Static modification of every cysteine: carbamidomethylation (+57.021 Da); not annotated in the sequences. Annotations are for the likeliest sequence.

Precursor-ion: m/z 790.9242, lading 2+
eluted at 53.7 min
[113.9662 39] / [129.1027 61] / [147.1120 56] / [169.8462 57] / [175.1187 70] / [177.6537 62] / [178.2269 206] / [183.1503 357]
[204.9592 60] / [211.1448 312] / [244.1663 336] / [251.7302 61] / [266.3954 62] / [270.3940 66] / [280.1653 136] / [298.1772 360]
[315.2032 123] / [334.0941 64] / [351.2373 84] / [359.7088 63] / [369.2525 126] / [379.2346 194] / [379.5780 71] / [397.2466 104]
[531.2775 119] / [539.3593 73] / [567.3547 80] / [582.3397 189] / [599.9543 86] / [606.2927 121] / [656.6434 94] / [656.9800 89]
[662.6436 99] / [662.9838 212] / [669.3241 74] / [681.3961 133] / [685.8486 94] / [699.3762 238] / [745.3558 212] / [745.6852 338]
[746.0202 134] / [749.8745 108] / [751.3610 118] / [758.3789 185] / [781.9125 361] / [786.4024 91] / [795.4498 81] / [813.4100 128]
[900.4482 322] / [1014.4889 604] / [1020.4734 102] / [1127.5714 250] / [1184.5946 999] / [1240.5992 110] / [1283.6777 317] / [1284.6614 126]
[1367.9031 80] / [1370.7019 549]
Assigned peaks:
y12 1184.5946
y10 1014.4889
y14 1370.7019
prec-H2O^2 781.9125
b3 298.1772
a2 183.1503
y2 244.1663
y9 900.4482
y13 1283.6777
b2 211.1448
y11 1127.5714
y7 699.3762
b4-H2O 379.2346
b3-H2O 280.1653
b7 681.3961
y8 813.4100
a4 369.2525
y3 315.2032
y5 531.2775
b4 397.2466
y14^2 685.8486
b6 567.3547
a6 539.3593
y1-H2O 129.1027
y1 147.1120
Top hit: PLSVGLNSNPASEAPK [high]
Modifications: none | Formula: C68H113N19O24 | Calculated monoisotopic mass: 1579.8206 Da | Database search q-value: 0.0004 | Measured neutral mass: 1579.834 Da | Residues the ladder does not order: P1-L2, P10-A11, S12-E13

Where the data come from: Cleavage enzyme: trypsin. Instrument = Orbitrap Fusion Lumos; fragmentation = HCD.